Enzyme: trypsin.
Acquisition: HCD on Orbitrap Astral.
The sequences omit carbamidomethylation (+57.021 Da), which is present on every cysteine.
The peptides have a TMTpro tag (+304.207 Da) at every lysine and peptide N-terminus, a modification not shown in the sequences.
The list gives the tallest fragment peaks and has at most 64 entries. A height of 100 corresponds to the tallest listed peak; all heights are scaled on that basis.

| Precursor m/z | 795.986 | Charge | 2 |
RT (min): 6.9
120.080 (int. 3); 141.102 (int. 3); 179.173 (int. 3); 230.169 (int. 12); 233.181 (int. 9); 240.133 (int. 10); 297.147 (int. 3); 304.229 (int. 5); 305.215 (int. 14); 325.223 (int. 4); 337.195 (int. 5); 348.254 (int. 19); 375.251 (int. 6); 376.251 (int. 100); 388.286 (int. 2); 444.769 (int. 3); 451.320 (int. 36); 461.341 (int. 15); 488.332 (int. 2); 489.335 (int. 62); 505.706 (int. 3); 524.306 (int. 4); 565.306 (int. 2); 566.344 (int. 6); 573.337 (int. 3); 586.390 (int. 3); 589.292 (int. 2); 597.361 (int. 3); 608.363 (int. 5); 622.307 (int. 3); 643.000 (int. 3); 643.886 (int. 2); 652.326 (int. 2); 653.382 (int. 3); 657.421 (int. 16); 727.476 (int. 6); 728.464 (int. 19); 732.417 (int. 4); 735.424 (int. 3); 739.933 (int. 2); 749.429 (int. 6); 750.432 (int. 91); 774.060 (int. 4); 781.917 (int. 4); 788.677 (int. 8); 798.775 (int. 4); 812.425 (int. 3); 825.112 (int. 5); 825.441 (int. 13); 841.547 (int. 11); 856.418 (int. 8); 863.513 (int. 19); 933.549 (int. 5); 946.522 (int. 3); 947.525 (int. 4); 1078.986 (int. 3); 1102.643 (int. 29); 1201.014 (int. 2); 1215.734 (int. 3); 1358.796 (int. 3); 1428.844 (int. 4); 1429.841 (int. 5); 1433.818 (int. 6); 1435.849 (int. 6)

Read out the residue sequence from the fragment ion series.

The precursor ion (m/z 795.986, charge 2+) has a neutral mass of 1589.957 Da.

The y series is read from the C-terminus and starts from water plus a proton (19.018):
y1 451.320: +432.302 = K(+304.21)
y2 566.344: +115.024 = D
y3 653.382: +87.038 = S
y4 750.432: +97.050 = P
y5 863.513: +113.081 = L/I
y 1102.643: +239.130 = a gap (residues unknown)
y 1215.734: +113.091 = L/I
MH+ minus the last y ion: 375.23 = A with the terminal +304.21

b ions in order from the N-terminus, measured from a proton (1.007):
b1 376.251: +375.244 = A with the terminal +304.21
b2 489.335: +113.084 = L/I
b3 586.390: +97.055 = P
b4 657.421: +71.031 = A
b5 728.464: +71.043 = A
b6 841.547: +113.083 = L/I

The match is the peptide AIPAALPSDK. Its calculated mass is 1589.964 Da. The masses do not tell L from I, so that choice is not read from the ladders.

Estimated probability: 99%
Peak identities:
451.320: y1
566.344: y2
653.382: y3
750.432: y4
863.513: y5
1102.643: y8
1215.734: y9
608.363: y9²⁺
376.251: b1
489.335: b2
586.390: b3
657.421: b4
728.464: b5
841.547: b6
732.417: y4-H2O
348.254: a1
461.341: a2
240.133: internal PAA
305.215: intact tag